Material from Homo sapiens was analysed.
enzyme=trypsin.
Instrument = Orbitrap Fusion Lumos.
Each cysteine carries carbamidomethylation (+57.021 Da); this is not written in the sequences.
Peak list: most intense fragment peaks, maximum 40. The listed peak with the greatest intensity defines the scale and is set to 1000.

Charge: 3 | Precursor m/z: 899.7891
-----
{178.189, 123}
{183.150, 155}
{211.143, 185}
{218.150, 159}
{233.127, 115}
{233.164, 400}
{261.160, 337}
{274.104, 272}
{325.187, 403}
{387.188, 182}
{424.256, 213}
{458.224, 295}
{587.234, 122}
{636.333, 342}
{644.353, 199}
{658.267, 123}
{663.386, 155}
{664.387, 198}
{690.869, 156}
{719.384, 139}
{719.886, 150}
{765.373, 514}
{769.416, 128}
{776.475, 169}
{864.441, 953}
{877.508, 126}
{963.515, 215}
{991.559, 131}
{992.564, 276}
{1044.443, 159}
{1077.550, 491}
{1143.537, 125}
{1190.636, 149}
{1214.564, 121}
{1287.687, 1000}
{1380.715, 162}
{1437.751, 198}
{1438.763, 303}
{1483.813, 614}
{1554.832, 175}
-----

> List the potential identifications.
SDALAVEDDQVAPVPLNVVETSSSVR
Estimated probability: 0.99

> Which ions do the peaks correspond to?
mz,ion
183.150,PL-CO internal
211.143,PL internal
274.104,b(3)
325.187,PLN internal
387.188,b(4)
424.256,VPLN internal
458.224,b(5)
636.333,y(6)
644.353,y(12)(2+)
765.373,y(7)
769.416,y(15)-NH3(2+)
864.441,y(8)
963.515,y(9)
1044.443,b(10)
1077.550,y(10)
1190.636,y(11)
1214.564,b(12)
1287.687,y(12)
1483.813,y(14)
1554.832,y(15)

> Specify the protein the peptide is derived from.
Kinectin (KTN1, Q86UP2), residues 87 to 112.

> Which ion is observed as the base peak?
m/z 1287.687, ion y(12), the last 12 residues (PLNVVETSSSVR), charge 1+.

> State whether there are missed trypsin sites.
No missed sites.

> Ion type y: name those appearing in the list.
y6, y7, y8, y9, y10, y11, y12, y14 and y15.